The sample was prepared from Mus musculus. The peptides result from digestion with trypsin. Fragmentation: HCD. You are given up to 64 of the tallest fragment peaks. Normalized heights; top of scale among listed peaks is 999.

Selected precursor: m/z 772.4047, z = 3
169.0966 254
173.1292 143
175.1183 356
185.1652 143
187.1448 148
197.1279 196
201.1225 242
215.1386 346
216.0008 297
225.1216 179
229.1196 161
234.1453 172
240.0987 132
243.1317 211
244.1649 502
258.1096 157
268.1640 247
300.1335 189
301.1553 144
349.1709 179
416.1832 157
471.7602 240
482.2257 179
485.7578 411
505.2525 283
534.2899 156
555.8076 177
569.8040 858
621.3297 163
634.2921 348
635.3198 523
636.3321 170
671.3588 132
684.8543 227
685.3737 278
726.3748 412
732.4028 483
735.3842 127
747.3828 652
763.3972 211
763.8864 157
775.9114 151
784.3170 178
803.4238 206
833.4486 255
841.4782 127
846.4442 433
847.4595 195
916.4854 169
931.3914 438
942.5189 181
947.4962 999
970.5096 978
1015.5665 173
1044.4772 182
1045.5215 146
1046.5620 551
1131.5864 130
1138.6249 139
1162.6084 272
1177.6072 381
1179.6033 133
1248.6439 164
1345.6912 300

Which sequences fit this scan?
VTFRLDTHPAMVTVLEMGAAR, probability 99%

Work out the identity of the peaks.
175.1183 (y_1 +R), 505.2525 (y_5), 634.2921 (y_6 +E), 747.3828 (y_7 +L), 846.4442 (y_8 +V), 947.4962 (y_9 +T), 1046.5620 (y_10 +V), 1177.6072 (y_11 +M), 1248.6439 (y_12 +A), 1345.6912 (y_13 +P), 201.1225 (b_2 +VT), 732.4028 (b_6), 833.4486 (b_7 +T), 970.5096 (b_8 +H), 485.7578 (b_8^2), 534.2899 (b_9^2 +P), 569.8040 (b_10^2 +A), 635.3198 (b_11^2 +M), 684.8543 (b_12^2 +V), 735.3842 (b_13^2 +T), 726.3748 (b_13-H2O^2), 775.9114 (b_14-H2O^2), 173.1292 (a_2), 942.5189 (a_8), 169.0966 (int PA), 215.1386 (int LE-CO), 225.1216 (int LE-H2O), 229.1196 (int LD), 243.1317 (int LE)

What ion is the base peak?
The ion at m/z 947.4962 is y_9, corresponding to the last 9 residues (TVLEMGAAR), charge 1+.